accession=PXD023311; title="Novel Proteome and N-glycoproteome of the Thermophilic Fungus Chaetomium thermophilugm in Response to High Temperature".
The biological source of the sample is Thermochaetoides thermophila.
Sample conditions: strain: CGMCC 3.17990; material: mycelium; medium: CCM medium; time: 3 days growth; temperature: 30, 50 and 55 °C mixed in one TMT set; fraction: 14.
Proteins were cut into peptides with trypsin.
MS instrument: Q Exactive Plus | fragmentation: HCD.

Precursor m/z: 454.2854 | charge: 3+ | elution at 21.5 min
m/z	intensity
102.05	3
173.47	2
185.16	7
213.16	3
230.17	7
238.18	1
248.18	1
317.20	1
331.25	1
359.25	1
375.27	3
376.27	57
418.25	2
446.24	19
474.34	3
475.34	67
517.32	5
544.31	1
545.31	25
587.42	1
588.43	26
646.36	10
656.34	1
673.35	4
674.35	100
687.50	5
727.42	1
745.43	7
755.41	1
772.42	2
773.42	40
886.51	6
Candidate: (tmt)-SEVEVLVK(tmt)
Probability correct: 99%
Modified residues: a TMT 6/10/11-plex tag on the N-terminus and a TMT 6/10/11-plex tag on K8
Intensity explained: 95%
Cleavages seen: 7 of 7
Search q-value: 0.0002
Protein match: Putative proteasome protein (CTHT_0010260, G0S0J7)
Location: 221-228
Organism: Chaetomium thermophilum
Neutral mass: 1359.834 Da
Order taken from the database: none
Labelled peaks: immonium E at 102.05; int(VL-CO) at 185.16; int(VL) at 213.16; intact tag at 230.17; y2++ at 238.18; b1 at 317.20; y1-NH3 at 359.25; y1 at 376.27; a2 at 418.25; b2 at 446.24; y2 at 475.34; a3 at 517.32; b3 at 545.31; y3 at 588.43; a4 at 646.36; b4-H2O at 656.34; b4 at 674.35; y4 at 687.50; a5 at 745.43; b5-H2O at 755.41; b5 at 773.42; b6 at 886.51